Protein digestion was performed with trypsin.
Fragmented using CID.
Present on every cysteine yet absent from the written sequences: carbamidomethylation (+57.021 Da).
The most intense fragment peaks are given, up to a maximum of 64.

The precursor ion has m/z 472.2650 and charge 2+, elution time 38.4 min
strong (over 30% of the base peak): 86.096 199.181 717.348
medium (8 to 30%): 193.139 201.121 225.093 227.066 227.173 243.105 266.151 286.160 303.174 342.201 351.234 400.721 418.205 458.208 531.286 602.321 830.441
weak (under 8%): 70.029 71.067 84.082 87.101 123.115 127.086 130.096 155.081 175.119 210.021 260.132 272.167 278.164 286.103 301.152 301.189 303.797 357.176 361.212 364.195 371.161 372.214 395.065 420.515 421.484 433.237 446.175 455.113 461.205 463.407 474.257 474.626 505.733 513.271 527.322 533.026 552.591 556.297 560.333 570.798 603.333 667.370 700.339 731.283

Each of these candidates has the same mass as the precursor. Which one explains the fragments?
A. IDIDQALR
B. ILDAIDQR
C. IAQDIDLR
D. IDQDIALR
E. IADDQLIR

B. Count of matched b and y ions: 4 for A, 10 for B, 2 for C, 3 for D and 2 for E.

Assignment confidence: confident, 99%
Annotation:
86.10: imm(L/I)
87.10: imm(L/I) iso1
175.12: y1
199.18: a2
227.17: b2
266.15: y4 2+
303.17: y2
342.20: b3
357.18: int IDQ
418.21: y3
513.27: y4-H2O
531.29: y4
602.32: y5
700.34: y6-NH3
717.35: y6
830.44: y7